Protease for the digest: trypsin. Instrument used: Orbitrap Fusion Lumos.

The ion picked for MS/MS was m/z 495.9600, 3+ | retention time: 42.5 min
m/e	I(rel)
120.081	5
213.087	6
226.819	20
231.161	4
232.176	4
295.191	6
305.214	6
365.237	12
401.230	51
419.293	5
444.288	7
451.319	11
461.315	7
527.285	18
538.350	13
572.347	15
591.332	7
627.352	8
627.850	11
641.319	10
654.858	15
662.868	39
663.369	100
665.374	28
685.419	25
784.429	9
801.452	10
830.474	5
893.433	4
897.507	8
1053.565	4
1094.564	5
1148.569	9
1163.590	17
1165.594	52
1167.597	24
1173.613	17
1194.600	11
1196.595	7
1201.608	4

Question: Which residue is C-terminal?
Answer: Lysine, symbol K.

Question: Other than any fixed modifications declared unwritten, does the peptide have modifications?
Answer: Yes - a TMTpro tag on the N-terminus and a TMTpro tag on K7.

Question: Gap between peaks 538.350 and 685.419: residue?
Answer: With a residue mass of 147.068, phenylalanine (F) matches the gap of 147.069.

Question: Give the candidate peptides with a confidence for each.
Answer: (+304.21)-RQPDFSK(+304.21)
Reliability: 99%

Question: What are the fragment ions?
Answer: 120.081 [Imm-F], 231.161 [b1 2+], 295.191 [b2 2+], 305.214 [intact tag], 401.230 [b4 2+], 451.319 [y1], 461.315 [b1], 538.350 [y2], 572.347 [b2-NH3], 685.419 [y3], 784.429 [b4-NH3], 801.452 [b4], 897.507 [y5]

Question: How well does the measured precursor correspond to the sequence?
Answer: Theory gives m/z 495.9605; the error is then -1.0 ppm.

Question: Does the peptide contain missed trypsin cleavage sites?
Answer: After R1; 1 in total.

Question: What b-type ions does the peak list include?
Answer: b1, b2 and b4.